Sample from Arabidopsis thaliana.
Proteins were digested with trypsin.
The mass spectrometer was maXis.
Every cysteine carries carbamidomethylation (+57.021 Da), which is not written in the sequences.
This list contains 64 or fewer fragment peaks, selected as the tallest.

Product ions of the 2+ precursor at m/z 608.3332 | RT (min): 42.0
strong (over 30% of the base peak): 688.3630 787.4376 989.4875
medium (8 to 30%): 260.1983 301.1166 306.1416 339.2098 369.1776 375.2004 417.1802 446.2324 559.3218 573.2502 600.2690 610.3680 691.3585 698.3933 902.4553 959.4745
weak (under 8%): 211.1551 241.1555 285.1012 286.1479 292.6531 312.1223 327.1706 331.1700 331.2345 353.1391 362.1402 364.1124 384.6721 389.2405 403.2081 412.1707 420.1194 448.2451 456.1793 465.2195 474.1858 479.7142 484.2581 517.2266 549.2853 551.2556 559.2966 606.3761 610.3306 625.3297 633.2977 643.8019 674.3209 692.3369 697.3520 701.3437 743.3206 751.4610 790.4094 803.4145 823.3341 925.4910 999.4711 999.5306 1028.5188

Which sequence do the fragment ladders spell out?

From precursor m/z 608.3332 and charge 2+, the neutral mass comes to 1214.652 Da.

From the C-terminus, the y series, with water plus one proton (19.018) as its origin:
y? 375.2004: +356.1826 = an unread stretch
y? 446.2324: +71.0320 = A
y? 559.3218: +113.0894 = L/I
y? 688.3630: +129.0412 = E
y? 787.4376: +99.0746 = V
y? 902.4553: +115.0177 = D
y? 989.4875: +87.0322 = S
From the final y ion to the full peptide (MH+): 226.17 = a mass that would fit L/I + L/I

So far the sequence reads <226.17>SDVELA<356.1826>, with masses in place of the unread parts. L is written for L/I.

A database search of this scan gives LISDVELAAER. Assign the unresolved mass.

226.17 Da is LI, whose residues add up to 226.168.
356.1826 Da is AER, whose residues add up to 356.181.
Peptide mass: 1214.651 Da (calculated).

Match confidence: 0.99
Peak assignments: 286.1479 = y2-H2O, 375.2004 = y3, 446.2324 = y4, 559.3218 = y5, 688.3630 = y6, 787.4376 = y7, 902.4553 = y8, 989.4875 = y9